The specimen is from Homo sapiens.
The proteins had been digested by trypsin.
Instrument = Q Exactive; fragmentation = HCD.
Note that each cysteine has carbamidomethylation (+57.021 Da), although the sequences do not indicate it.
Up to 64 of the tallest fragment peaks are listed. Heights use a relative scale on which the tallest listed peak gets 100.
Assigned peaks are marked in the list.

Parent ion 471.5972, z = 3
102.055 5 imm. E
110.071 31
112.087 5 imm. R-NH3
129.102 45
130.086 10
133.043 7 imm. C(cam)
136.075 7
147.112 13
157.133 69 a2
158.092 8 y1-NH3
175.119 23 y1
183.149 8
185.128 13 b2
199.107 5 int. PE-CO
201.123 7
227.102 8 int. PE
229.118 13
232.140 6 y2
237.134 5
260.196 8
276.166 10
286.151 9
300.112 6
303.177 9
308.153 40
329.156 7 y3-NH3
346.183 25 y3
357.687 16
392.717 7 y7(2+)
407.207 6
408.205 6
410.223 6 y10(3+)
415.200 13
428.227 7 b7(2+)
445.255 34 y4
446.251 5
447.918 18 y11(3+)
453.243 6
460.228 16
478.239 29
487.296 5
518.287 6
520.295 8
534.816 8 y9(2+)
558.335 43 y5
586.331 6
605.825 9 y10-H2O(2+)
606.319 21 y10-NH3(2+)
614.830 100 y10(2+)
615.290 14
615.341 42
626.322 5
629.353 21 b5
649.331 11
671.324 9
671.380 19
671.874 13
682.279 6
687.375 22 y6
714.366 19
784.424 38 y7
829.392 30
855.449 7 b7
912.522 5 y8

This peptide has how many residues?
A total of 12 residues.

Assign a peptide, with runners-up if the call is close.
ALCRKPELVNGR
Estimated confidence: very strong